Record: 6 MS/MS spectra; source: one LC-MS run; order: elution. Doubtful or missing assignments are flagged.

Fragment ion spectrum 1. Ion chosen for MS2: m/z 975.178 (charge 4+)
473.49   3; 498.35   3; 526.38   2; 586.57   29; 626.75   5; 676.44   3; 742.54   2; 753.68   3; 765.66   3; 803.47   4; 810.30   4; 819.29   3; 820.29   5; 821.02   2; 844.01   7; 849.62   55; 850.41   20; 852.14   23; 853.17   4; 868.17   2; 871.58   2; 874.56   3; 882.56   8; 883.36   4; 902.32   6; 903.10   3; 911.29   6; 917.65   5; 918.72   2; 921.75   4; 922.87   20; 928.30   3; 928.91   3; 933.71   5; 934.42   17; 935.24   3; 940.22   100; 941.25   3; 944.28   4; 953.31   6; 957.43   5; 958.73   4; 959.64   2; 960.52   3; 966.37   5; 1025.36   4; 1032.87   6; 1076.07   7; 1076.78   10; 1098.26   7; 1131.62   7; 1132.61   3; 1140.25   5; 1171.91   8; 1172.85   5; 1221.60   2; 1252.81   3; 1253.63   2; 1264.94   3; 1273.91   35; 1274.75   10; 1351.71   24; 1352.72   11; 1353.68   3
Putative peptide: TTDYEKQEQEVPGLQ[+0.9840]SEMTPAPDC[+57.0215]GETSYQGHQR, probability 30% or TTDYEKQEQEVPGLQSEMTPAPDC[+57.0215]GETSYQGHQR isolated at M+1, probability 25% or TTDYEKQEQ[+0.9840]EVPGLQSEMTPAPDC[+57.0215]GETSYQGHQR, probability 10% or TTDYEKQ[+0.9840]EQEVPGLQSEMTPAPDC[+57.0215]GETSYQGHQR, probability 5%
Peak identities (top candidate): 849.62: y23^3+, 852.14: y15^2+, 1076.07: y19^2+, 1273.91: y23^2+, 1351.71: b11, 1352.72: b11 13C

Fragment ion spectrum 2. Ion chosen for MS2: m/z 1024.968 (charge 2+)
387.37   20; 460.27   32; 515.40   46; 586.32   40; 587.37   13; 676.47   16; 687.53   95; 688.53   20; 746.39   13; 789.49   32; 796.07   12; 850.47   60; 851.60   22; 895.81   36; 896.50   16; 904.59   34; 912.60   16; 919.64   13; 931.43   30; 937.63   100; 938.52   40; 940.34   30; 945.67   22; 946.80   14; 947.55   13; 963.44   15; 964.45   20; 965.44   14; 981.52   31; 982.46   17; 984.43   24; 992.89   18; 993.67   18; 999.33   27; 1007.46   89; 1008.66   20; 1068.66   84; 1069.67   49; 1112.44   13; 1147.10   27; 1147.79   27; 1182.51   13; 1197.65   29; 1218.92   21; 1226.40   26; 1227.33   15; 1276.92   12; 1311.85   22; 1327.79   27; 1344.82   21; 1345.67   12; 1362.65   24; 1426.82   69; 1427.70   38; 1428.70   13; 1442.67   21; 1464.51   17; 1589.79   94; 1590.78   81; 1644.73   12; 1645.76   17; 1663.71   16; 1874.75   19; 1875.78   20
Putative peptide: VAAW[+31.9898]YDNEMSYTAQLVR, probability 90%
Share of listed intensity explained: 65% | Cleavages seen: 14 of 16 | Order not fixed by the main ion series: V1-A2, L15-V16
Peak identities: 387.37: y3, 460.27: b4, 515.40: y4, 586.32: y5, 587.37: y5 13C, 687.53: y6, 688.53: y6 13C, 850.47: y7, 851.60: y7 13C, 904.59: y14^2+, 919.64: y8-H2O, 937.63: y8, 938.52: y8 13C, 940.34: y15^2+, 963.44: b8-H2O, 964.45: b8-NH3, 965.44: b8-NH3 13C, 981.52: b8, 982.46: b8 13C, 1068.66: y9, 1069.67: y9 13C, 1112.44: b9, 1182.51: b10-NH3, 1197.65: y10, 1311.85: y11, 1362.65: b11, 1426.82: y12, 1427.70: y12 13C, 1589.79: y13, 1590.78: y13 13C, 1644.73: b14-H2O, 1645.76: b14-NH3, 1874.75: b16, 1875.78: b16 13C

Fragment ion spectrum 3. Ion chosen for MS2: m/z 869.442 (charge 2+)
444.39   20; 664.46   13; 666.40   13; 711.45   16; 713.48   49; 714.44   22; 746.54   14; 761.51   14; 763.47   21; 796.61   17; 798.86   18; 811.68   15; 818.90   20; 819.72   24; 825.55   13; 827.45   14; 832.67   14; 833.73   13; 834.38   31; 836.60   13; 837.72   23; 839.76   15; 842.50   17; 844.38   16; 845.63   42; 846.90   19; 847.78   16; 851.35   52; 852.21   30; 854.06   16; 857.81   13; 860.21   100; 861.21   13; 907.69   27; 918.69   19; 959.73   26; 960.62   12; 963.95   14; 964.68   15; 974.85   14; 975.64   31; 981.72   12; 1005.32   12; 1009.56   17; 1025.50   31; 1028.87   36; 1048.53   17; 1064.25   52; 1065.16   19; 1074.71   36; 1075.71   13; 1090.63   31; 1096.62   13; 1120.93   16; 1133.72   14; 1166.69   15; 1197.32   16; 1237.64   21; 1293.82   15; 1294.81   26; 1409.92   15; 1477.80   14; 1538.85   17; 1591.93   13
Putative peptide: no confident match

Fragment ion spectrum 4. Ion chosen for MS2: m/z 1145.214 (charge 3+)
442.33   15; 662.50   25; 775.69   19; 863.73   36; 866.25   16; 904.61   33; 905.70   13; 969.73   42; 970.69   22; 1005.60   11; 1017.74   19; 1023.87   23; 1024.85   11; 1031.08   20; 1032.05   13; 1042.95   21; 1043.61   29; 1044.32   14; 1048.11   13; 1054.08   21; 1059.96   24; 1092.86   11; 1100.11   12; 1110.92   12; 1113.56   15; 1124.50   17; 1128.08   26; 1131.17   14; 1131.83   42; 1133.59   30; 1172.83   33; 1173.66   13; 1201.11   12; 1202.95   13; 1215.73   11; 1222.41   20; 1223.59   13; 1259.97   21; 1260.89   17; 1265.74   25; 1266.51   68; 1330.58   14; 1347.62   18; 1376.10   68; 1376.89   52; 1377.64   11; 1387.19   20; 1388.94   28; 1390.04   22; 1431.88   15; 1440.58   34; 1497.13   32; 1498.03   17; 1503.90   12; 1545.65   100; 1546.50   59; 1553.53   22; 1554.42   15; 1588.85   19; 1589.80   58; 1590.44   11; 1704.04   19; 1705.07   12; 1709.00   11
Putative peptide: EKSPLEGYSVC[+57.0215]VFPDSLDEGANIEIGYLPGR plus a sodium ion in place of a proton (+21.982 Da), site not determined, probability 90%
Species: Staphylococcus aureus
Peak identities: 442.33: b4 or y4, 662.50: y6, 775.69: y7, 866.25: b15^2+, 904.61: b8 or y8, 969.73: y18^2+, 1017.74: y9, 1023.87: b18^2+, 1092.86: y20^2+, 1131.83: y10, 1172.83: y21^2+, 1202.95: y11, 1222.41: y22^2+, 1259.97: y12, 1260.89: y12 13C, 1265.74: y23^2+ or b23^2+, 1330.58: b24^2+, 1347.62: y24^2+, 1376.10: y25^2+, 1388.94: y13, 1390.04: y13 13C, 1440.58: y26^2+, 1497.13: y27^2+ or b27^2+, 1503.90: y14, 1545.65: y28^2+, 1553.53: b28^2+, 1588.85: y29^2+, 1704.04: y16, 1705.07: y16 13C

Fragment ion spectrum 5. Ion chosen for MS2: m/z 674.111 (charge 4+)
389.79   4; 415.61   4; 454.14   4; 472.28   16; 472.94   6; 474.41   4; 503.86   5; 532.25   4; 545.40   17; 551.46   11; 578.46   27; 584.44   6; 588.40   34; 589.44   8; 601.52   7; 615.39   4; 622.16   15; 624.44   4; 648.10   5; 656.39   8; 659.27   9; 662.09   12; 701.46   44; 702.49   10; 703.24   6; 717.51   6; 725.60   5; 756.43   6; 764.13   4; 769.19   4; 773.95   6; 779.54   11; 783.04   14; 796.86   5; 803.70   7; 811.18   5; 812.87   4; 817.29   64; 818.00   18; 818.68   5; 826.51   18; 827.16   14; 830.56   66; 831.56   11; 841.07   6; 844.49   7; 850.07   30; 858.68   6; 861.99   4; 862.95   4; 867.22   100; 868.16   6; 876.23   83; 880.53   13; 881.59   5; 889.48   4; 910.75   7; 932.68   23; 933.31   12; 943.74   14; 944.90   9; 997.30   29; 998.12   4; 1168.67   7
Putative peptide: ANHEQIIEAIKE[+57.0215]MSVLELNDLVK, probability 20% or ANHEQIIEAIK[+57.0215]EMSVLELNDLVK, probability 15% or [+57.0215]-ANHEQIIEAIKEMSVLELNDLVK, probability 15% or ANH[+57.0215]EQIIEAIKEMSVLELNDLVK, probability 10%
The fragments leave the site open.
Peak identities (top candidate): 472.28: y8^2+, 474.41: y4, 551.46: b14^3+ or b10-H2O^2+, 588.40: y5, 589.44: y5 13C, 622.16: y11-H2O^2+ or b16^3+, 701.46: y6, 702.49: y6 13C, 717.51: b12^2+, 783.04: b13^2+, 826.51: b14^2+, 830.56: y7, 831.56: y7 13C, 844.49: y14^2+, 850.07: b22^3+, 867.22: b15-H2O^2+, 876.23: b15^2+, 932.68: b16^2+, 943.74: y8, 997.30: b17^2+

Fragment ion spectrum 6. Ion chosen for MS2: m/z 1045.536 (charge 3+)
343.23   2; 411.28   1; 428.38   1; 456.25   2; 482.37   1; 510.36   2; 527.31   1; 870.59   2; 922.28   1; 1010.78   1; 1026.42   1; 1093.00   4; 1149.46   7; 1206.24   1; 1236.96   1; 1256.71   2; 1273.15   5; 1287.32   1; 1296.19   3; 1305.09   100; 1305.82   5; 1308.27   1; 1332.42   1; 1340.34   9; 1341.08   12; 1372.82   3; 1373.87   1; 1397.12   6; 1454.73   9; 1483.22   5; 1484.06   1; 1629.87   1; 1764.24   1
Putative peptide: [+57.0215]-LGDLAPTLLDLLNVEQPEDM[+15.9949]TGESLIKH, probability 30%
Peak identities: 343.23: b3, 456.25: b4, 510.36: y4, 527.31: b5, 1093.00: y19^2+, 1149.46: y20^2+, 1305.09: y23^2+, 1340.34: y24^2+, 1372.82: y12, 1373.87: y12 13C, 1397.12: y25^2+, 1454.73: y26^2+, 1483.22: y27^2+, 1629.87: y14

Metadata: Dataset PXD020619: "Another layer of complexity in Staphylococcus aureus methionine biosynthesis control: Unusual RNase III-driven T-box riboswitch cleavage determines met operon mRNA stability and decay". Organism(s): Staphylococcus aureus subsp. aureus str. Newman. Recorded for this sample: strain: Newman; material: cells; medium: chemically defined medium without methionine; treatment: methionine addition after methionine deprivation; dose: 10 mM methionine; time: 60 min after methionine addition; method: Orbitrap Elite, label-free. The protein sample was treated with trypsin for digestion. MS2 fragmentation method: CID. Expect fragment mass errors of up to 0.5 m/z.